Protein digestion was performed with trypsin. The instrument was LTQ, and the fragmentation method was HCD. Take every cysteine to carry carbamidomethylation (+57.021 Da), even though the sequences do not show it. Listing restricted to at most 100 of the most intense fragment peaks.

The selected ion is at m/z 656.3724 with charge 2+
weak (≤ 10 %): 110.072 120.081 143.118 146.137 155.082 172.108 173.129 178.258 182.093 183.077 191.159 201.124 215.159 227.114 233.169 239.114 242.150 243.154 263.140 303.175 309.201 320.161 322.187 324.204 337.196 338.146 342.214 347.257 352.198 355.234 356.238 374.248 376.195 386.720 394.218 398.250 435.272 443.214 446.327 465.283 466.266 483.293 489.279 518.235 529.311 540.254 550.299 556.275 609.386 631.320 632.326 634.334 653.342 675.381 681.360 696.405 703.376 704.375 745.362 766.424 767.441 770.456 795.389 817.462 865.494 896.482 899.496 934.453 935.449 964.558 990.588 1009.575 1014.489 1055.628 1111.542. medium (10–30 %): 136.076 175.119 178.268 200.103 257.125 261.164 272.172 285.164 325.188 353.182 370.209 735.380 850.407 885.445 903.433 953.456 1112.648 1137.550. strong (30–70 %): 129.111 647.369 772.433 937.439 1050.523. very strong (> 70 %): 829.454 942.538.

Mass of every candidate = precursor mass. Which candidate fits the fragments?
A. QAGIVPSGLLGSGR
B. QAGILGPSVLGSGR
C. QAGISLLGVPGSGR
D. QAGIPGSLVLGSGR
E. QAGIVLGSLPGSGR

QAGILGPSVLGSGR, labeled B.

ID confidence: very high
Peaks accounted for: 829.454 y9; 942.538 y10; 647.369 parent-H2O(2+); 772.433 y8; 1112.648 y12; 175.119 y1; 353.182 b4-NH3; 257.125 b3; 370.209 b4; 200.103 b2; 489.279 y5; 342.214 a4; 352.198 b4-H2O; 172.108 a2; 376.195 y4; 242.150 int(AGI); 386.720 y8(2+); 355.234 int(AGIL); 1055.628 y11; 182.093 b2-H2O; 465.283 b5-H2O; 466.266 b5-NH3; 239.114 b3-H2O; 483.293 b5; 675.381 y7; 183.077 b2-NH3